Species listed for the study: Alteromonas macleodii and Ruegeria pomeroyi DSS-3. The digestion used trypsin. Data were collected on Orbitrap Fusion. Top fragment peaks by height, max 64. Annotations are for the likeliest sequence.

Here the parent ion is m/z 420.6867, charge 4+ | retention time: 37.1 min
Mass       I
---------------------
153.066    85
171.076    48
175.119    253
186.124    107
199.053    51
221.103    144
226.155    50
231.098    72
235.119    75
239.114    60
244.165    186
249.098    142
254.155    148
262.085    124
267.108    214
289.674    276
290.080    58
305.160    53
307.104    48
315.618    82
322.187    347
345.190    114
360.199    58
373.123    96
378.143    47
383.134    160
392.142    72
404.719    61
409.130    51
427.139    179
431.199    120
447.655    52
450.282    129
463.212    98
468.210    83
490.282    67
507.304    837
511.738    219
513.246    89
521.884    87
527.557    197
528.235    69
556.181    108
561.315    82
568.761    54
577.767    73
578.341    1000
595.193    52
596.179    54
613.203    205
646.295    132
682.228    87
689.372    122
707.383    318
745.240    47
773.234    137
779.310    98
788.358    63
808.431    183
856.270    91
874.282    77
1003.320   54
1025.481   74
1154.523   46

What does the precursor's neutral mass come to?
By the relation M = (m/z − 1.00728) × 4, M is 1678.718 Da.

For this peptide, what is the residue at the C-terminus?
R, arginine.

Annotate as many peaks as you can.
| m/z | ion |
|---|---|
| 175.119 | y1 |
| 322.187 | y2 |
| 450.282 | y3 |
| 507.304 | y4 |
| 254.155 | y4++ |
| 578.341 | y5 |
| 289.674 | y5++ |
| 707.383 | y6 |
| 808.431 | y7 |
| 404.719 | y7++ |
| 1025.481 | y9 |
| 513.246 | y9++ |
| 1154.523 | y10 |
| 577.767 | y10++ |
| 646.295 | y11++ |
| 431.199 | y11+++ |
| 527.557 | y13+++ |
| 305.160 | y2-NH3 |
| 490.282 | y4-NH3 |
| 561.315 | y5-NH3 |
| 689.372 | y6-H2O |
| 345.190 | y6-H2O++ |
| 568.761 | y10-H2O++ |
| 186.124 | internal GK |
| 231.098 | internal TE |
| 239.114 | internal EH-CO |
| 249.098 | internal EH-H2O |
| 262.085 | internal C[Carbamidomethyl]T |
| 267.108 | internal EH |
| 290.080 | internal C[Carbamidomethyl]E |
| 409.130 | internal C[Carbamidomethyl]EH-H2O |
| 427.139 | internal C[Carbamidomethyl]EH |
| 556.181 | internal C[Carbamidomethyl]EHE |

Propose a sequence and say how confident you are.
VC[Carbamidomethyl]EHEGC[Carbamidomethyl]TEAGKFR
Confidence: 99%